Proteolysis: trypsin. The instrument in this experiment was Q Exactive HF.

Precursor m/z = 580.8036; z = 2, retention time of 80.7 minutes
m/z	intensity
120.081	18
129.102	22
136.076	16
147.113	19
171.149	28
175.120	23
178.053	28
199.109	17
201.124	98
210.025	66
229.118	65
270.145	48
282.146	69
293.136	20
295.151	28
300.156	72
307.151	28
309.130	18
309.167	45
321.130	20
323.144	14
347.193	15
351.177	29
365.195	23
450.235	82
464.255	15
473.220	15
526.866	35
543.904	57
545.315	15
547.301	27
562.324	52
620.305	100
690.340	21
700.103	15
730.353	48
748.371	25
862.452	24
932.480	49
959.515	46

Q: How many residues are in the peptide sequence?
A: It has 10 residues.

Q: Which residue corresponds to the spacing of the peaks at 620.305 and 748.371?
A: The peaks are 128.066 apart, matching glutamine (Q) with residue mass 128.059.

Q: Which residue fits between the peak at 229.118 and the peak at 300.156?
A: The distance between the peaks is 71.038, which fits the residue mass of alanine (A), 71.037.

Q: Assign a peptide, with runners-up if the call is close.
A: DLALQC[+57.0215]LAEK
Estimated confidence: confident, 99%

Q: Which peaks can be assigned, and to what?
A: y(1) at 147.113 | y(3) at 347.193 | y(5) at 620.305 | y(6) at 748.371 | y(8) at 932.480 | b(2) at 229.118 | b(3) at 300.156 | y(1)-18 at 129.102 | y(6)-18 at 730.353 | b(3)-18 at 282.146 | a(2) at 201.124 | ALQC[+57.0215] internal at 473.220

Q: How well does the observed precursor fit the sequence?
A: The theoretical value, m/z 580.8026, yields a relative error of +1.7 ppm.

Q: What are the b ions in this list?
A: b2 and b3.

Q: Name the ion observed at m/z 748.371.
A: That peak, m/z 748.371, is y(6): the last 6 residues (QCLAEK), charge 1+.

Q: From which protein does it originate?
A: Malate dehydrogenase (CHLRE_02g145800v5, A0A2K3E3Q0), residues 350 to 359; it is shared, with other genes numbering 1.